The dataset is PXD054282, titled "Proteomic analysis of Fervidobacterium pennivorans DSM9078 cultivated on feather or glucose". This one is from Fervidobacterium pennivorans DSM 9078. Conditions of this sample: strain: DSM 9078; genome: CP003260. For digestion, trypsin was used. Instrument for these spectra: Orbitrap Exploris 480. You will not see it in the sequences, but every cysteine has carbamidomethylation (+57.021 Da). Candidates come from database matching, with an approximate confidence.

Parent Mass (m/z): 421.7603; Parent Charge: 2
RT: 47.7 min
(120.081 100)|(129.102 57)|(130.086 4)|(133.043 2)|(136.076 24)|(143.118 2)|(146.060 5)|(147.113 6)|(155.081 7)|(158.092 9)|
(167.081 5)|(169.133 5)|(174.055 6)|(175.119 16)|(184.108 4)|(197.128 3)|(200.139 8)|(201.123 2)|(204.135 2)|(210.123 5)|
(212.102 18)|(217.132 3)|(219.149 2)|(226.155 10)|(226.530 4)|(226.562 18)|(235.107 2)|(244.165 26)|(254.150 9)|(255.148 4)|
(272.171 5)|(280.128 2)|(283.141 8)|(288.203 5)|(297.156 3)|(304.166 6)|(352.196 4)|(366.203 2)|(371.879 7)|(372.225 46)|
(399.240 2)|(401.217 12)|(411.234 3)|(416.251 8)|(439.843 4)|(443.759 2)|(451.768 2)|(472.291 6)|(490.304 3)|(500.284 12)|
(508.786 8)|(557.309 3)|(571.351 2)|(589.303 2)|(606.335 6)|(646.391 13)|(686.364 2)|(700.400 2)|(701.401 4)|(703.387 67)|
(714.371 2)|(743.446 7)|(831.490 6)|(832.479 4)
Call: VPGVFVPK (prob. 99%)
Mods: none; Formula: C42H67N9O9; Precursor mass error: -0.2 ppm; Matched intensity: 51%; Measured neutral mass: 841.506 Da; Order not shown by the fragments: none
Identified fragments: y1 = 147.113; y2 = 244.165; y4 = 490.304; y6 = 646.391; y7 = 743.446; y7++ = 372.225; b2 = 197.128; b3 = 254.150; b5 = 500.284; y1-H2O = 129.102; y1-NH3 = 130.086; y4-H2O = 472.291; a2 = 169.133; a3 = 226.155; int. GVF = 304.166; int. PGVF = 401.217; Imm-F = 120.081